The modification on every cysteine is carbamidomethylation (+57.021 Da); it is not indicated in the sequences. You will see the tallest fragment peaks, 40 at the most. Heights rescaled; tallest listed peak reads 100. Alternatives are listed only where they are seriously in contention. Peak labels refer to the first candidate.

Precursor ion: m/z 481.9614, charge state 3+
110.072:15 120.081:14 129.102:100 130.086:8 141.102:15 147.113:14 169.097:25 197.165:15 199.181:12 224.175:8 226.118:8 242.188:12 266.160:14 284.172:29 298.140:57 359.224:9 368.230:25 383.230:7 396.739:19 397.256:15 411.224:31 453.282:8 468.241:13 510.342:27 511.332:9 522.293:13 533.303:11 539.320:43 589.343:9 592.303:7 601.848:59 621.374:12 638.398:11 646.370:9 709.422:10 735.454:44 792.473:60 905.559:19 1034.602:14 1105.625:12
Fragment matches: 147.113 y1; 284.172 y2; 397.256 y3; 510.342 y4; 638.398 y5; 735.454 y6; 368.230 y6++; 792.473 y7; 396.739 y7++; 905.559 y8; 453.282 y8++; 1034.602 y9; 1105.625 y10; 601.848 y11++; 242.188 b2; 539.320 b5; 709.422 b7; 129.102 y1-H2O; 130.086 y1-NH3; 266.160 y2-H2O; 621.374 y5-NH3; 224.175 b2-H2O; 522.293 b5-NH3; 141.102 PA-CO internal; 169.097 PA internal; 226.118 PQ internal; 298.140 PAE internal; 411.224 LPAE internal; 589.343 PQLLH internal; 110.072 imm. H
Top candidate: KLPAELGPQLLHK
ID confidence: firm
Other possibilities: none found
Molecular formula: C67H114N18O17; Matched intensity: 87%; Cleavages seen: 11 of 12; Protein's organism: Homo sapiens; Observed mass: 1442.862 Da; Stretches of unproven order: K1-L2

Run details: Sample source (organism): Homo sapiens. Fragmentation was carried out by HCD.